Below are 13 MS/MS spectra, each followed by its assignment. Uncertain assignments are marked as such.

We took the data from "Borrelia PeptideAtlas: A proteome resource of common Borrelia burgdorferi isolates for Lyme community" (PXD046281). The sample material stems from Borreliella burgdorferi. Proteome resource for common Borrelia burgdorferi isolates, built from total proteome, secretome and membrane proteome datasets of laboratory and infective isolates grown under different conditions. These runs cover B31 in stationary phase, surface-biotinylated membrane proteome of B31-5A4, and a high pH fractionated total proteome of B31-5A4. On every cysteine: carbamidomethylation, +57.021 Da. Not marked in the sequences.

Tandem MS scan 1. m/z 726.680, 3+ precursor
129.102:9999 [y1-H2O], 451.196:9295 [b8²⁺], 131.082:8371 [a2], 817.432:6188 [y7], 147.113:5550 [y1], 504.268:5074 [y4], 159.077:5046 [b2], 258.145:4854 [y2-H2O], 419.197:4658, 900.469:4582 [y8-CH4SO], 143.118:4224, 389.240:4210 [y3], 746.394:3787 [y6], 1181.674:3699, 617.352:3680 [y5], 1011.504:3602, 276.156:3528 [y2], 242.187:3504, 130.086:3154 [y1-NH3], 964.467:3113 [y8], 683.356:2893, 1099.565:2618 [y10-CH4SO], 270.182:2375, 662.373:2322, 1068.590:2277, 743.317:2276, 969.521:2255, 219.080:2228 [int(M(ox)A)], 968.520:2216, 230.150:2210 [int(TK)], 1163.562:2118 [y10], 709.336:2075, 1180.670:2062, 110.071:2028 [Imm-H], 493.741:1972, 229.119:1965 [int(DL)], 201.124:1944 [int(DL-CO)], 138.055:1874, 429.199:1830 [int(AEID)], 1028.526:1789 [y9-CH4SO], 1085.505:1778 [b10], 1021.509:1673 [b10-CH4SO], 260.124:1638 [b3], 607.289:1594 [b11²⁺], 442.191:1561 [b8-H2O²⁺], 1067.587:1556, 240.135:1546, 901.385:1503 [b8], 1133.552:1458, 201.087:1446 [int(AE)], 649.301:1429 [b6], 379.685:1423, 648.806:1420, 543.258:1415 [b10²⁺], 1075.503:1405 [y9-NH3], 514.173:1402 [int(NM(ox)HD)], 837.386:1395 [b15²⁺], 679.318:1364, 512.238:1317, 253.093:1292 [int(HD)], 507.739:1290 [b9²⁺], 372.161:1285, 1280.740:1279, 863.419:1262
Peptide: SATKNM(ox)HDLAQM(ox)AEIDLEK isolated at M+1
Estimated confidence: firm
Molecular formula: C89H149N25O34S2 | Stretches of unproven order: S1-A2, K4-M6, H7-D8

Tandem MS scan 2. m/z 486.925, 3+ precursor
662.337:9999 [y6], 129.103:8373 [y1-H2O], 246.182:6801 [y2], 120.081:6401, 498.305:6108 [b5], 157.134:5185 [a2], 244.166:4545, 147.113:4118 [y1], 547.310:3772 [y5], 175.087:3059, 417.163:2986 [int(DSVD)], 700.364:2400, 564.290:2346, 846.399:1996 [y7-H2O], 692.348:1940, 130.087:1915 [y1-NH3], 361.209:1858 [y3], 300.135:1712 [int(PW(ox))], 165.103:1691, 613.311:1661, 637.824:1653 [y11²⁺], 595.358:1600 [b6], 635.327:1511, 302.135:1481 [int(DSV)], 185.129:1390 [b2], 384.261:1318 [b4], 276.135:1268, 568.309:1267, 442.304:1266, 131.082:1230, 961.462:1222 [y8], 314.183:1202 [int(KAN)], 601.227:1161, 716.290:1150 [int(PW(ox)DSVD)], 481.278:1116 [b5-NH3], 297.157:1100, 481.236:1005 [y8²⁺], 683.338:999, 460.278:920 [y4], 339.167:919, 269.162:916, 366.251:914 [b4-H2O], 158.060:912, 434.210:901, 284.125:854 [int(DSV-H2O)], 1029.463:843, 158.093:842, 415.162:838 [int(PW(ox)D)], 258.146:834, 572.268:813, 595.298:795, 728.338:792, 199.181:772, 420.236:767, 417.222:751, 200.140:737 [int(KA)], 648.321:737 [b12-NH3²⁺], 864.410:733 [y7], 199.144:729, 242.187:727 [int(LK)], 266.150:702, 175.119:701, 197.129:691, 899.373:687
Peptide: ALKANPW(ox)DSVDVK
Estimated confidence: firm
Molecular formula: C65H103N17O21 | Stretches of unproven order: A1-L2, K3-A4

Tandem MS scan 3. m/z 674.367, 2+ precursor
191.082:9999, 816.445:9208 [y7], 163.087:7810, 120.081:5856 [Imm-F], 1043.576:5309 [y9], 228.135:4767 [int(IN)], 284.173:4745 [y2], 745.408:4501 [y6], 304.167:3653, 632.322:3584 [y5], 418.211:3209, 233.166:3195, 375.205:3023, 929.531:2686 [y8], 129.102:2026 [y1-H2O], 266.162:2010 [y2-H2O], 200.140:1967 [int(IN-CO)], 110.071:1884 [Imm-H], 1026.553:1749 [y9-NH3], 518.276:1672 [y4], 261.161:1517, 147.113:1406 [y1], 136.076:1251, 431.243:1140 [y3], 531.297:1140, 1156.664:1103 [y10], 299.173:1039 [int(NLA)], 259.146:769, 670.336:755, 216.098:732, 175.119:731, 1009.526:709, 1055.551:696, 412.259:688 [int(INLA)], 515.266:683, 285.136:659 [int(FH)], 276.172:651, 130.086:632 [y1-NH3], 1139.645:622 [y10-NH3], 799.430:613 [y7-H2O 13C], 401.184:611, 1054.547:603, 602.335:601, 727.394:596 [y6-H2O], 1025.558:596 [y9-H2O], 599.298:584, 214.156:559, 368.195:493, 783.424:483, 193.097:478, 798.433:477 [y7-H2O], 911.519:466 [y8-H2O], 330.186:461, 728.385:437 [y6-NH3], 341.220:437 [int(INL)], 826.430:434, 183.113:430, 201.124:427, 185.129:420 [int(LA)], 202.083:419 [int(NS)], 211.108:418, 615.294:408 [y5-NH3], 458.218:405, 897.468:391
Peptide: (ac)-FINLAINSFHK isolated at M+2
Estimated confidence: firm
Molecular formula: C64H96N16O16 | Stretches of unproven order: none

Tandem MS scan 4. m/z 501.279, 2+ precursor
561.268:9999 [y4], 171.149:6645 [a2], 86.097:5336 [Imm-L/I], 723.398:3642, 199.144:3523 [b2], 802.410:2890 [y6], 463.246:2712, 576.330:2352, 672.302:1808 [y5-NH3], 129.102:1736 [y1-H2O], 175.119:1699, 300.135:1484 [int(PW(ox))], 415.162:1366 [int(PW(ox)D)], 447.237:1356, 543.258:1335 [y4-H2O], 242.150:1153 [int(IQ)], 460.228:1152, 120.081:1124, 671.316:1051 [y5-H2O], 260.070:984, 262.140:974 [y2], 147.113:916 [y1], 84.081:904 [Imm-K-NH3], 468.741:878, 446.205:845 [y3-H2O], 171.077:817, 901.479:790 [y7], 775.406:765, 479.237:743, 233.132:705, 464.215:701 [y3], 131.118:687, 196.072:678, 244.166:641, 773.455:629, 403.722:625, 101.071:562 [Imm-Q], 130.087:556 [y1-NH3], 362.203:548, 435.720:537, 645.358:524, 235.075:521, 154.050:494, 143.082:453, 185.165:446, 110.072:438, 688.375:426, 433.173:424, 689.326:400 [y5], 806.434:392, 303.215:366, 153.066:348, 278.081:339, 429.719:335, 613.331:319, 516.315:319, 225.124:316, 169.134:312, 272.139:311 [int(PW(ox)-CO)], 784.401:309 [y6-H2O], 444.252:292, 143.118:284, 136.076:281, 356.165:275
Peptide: VVIQPW(ox)DK isolated at M+1
Estimated confidence: firm
Molecular formula: C47H73N11O13 | Stretches of unproven order: none

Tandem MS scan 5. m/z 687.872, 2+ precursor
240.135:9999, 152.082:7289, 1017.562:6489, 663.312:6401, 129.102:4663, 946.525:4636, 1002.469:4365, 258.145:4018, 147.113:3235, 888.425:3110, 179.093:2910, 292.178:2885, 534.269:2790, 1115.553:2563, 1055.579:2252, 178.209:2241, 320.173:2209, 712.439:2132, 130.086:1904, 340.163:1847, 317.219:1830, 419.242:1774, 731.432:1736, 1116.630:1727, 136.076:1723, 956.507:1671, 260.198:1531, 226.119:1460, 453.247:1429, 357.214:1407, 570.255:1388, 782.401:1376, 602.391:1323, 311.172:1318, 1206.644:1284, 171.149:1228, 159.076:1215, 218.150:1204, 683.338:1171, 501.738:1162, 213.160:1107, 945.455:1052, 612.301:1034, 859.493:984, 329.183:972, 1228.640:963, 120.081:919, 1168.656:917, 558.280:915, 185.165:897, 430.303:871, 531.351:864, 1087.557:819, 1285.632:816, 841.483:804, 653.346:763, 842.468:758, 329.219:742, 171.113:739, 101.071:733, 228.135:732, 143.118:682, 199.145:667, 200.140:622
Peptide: none found

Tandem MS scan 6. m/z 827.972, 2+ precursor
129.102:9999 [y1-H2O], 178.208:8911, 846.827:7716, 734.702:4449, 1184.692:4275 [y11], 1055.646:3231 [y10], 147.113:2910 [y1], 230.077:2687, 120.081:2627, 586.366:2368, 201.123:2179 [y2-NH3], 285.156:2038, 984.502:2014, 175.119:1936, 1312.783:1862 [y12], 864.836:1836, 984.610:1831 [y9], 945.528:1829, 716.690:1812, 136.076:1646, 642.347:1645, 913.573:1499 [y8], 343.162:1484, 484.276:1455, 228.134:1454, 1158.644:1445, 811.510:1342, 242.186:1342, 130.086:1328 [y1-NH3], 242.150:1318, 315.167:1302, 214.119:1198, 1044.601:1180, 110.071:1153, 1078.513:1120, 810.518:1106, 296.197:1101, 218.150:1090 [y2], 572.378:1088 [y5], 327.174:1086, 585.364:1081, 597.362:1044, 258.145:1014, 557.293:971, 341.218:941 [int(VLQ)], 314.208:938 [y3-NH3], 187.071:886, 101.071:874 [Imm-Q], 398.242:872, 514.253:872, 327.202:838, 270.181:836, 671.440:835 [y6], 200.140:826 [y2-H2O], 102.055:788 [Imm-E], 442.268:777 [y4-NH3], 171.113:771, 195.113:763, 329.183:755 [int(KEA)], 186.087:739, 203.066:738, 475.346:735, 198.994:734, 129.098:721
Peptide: (ac)-ADIKEAAELVLQIAK isolated at M+1
Estimated confidence: firm
Molecular formula: C74H128N18O24 | Stretches of unproven order: A1-I3, E8-L9, L11-I13

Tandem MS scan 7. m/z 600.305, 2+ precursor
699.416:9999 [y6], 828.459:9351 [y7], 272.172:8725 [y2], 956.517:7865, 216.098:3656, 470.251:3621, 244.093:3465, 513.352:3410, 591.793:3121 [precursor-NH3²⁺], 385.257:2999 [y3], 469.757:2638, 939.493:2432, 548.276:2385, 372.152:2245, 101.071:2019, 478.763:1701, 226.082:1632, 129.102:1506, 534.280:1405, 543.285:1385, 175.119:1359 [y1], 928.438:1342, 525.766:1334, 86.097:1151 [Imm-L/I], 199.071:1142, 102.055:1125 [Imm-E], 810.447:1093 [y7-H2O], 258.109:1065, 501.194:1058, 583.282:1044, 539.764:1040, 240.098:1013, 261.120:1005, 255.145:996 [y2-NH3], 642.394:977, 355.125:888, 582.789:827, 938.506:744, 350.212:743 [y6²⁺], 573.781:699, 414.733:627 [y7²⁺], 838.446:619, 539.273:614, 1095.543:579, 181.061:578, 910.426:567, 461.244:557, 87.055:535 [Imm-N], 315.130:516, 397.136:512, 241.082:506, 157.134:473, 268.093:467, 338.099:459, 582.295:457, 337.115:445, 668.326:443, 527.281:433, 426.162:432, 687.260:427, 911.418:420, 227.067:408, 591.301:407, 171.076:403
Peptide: (ac)-VDDESLNIPR
Estimated confidence: good
Molecular formula: C50H82N14O20 | Stretches of unproven order: V1-D3, S5-N7

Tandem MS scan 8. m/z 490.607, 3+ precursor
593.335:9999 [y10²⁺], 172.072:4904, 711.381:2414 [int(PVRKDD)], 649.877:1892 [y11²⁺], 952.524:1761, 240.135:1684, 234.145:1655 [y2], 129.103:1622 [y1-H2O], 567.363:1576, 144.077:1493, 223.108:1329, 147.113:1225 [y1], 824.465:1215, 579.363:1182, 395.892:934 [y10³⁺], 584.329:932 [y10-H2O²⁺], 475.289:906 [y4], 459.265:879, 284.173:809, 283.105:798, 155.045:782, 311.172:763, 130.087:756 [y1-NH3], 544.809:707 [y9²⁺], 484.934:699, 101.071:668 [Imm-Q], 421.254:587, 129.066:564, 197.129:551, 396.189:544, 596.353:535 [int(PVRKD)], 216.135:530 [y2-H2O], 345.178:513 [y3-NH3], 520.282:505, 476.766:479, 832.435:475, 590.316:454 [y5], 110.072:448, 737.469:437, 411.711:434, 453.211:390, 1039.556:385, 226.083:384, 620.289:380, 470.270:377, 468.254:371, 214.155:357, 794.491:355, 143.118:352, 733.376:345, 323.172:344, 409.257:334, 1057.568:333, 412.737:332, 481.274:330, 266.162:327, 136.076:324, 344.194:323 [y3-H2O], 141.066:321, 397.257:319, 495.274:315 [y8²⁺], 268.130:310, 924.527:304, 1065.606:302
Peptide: (ac)-QIPVRKDDIQSK isolated at M+1
Estimated confidence: good
Alternatives: (ac)-Q(deam)IPVRKDDIQSK, speculative
The extra dalton could be deamidation or an isotope peak.
Molecular formula: C63H109N19O21 | Stretches of unproven order: R5-D7, I9-Q10

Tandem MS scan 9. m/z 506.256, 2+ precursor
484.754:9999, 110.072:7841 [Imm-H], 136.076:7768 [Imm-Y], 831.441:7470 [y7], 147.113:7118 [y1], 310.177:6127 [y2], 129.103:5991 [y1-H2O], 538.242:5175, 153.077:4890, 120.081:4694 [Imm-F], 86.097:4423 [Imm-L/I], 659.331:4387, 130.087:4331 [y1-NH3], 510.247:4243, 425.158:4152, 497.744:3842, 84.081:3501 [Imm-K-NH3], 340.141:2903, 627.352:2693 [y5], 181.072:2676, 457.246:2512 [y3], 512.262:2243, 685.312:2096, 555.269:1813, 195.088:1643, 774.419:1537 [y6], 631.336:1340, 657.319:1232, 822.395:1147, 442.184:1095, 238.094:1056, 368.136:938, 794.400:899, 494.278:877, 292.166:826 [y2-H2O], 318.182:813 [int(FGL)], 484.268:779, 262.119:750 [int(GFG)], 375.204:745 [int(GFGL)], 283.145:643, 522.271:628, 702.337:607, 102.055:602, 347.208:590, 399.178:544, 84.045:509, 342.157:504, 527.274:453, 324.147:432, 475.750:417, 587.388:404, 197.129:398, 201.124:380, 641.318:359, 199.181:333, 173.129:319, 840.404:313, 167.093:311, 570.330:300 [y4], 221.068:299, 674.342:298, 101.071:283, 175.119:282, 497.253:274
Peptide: (ac)-HGFGLFYK isolated at M+1
Estimated confidence: good
Molecular formula: C51H67N11O11 | Stretches of unproven order: none

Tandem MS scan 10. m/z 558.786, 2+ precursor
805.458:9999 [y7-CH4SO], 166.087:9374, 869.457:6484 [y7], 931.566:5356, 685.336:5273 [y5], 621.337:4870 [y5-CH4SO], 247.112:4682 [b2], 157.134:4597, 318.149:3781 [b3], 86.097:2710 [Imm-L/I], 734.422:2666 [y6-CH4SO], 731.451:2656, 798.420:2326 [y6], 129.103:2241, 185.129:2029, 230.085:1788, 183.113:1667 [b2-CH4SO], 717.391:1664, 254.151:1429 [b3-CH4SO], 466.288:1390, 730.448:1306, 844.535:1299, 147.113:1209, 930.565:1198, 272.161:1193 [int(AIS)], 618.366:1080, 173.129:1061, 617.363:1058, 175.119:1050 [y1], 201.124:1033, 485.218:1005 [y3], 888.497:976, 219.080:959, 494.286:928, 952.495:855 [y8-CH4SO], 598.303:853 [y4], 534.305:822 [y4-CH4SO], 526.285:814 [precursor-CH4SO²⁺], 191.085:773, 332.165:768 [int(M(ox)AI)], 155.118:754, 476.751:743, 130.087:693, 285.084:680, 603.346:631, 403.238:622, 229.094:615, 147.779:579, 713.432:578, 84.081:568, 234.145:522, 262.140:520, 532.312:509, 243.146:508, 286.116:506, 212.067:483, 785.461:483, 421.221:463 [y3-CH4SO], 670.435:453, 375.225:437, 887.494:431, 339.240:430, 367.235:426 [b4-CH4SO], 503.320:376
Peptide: VM(ox)AISLYM(ox)R isolated at M+1
Estimated confidence: firm
Molecular formula: C48H82N12O14S2 | Stretches of unproven order: V1-M2, Y7-M8

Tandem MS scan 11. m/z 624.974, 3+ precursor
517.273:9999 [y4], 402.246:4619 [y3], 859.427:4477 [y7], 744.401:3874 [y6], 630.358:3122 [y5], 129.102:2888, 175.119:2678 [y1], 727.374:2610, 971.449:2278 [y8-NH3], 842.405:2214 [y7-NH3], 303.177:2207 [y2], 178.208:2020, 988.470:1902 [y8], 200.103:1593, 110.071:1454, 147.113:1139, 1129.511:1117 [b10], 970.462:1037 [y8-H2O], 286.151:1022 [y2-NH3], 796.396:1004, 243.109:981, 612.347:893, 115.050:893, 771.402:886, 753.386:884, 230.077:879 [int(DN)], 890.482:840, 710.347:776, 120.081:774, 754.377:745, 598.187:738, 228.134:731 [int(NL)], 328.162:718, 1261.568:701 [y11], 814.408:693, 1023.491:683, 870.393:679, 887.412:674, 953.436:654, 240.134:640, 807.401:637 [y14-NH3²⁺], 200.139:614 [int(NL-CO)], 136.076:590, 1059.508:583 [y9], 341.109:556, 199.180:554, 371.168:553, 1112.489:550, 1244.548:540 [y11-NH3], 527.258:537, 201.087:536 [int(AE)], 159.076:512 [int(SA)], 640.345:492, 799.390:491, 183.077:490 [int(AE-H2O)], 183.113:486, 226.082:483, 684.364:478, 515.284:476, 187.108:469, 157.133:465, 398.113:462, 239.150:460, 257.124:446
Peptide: (ac)-AQ(deam)QKLDSAEDNLDVQR
Estimated confidence: fair
Alternatives: (ac)-AQQ(deam)KLDSAEDNLDVQR, speculative; (ac)-AQQKLDSAEDNLDVQR isolated at M+1, speculative
The extra dalton could be deamidation or an isotope peak.

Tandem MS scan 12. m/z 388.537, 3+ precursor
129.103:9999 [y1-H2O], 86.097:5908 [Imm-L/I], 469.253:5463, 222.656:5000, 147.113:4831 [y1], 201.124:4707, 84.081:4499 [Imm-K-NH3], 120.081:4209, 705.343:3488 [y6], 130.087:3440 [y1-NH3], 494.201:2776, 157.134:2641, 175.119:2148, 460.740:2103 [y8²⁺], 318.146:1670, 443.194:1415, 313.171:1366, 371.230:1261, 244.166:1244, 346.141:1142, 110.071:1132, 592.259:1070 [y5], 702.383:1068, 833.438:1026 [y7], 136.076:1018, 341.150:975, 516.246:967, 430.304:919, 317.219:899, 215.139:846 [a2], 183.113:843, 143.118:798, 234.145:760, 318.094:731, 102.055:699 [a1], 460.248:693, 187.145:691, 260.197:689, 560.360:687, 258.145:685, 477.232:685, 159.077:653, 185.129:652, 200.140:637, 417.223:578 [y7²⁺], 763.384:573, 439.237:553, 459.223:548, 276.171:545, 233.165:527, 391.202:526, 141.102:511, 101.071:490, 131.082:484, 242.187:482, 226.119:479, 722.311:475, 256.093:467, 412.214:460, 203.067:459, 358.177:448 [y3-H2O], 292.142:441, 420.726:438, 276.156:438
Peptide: (ac)-SISKLSENN(deam)K isolated at M+1
Estimated confidence: fair
Alternatives: (ac)-SISKLSEN(deam)NK isolated at M+1, speculative
Too few site-determining ions to place the modification firmly.

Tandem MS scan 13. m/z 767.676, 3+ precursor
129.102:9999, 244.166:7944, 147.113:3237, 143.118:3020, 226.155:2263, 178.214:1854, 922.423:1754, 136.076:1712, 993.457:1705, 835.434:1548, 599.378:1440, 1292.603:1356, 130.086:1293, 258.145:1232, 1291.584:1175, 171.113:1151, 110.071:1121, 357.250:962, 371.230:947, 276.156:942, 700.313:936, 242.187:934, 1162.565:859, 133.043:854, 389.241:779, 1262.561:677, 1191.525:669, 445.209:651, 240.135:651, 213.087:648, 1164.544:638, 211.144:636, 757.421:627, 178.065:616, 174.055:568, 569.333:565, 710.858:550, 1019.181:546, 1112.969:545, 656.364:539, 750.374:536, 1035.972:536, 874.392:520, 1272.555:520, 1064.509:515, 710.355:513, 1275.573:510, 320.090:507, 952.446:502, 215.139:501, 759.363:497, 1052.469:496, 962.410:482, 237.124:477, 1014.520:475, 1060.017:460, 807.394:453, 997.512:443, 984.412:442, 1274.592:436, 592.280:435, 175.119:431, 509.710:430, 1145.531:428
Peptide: none found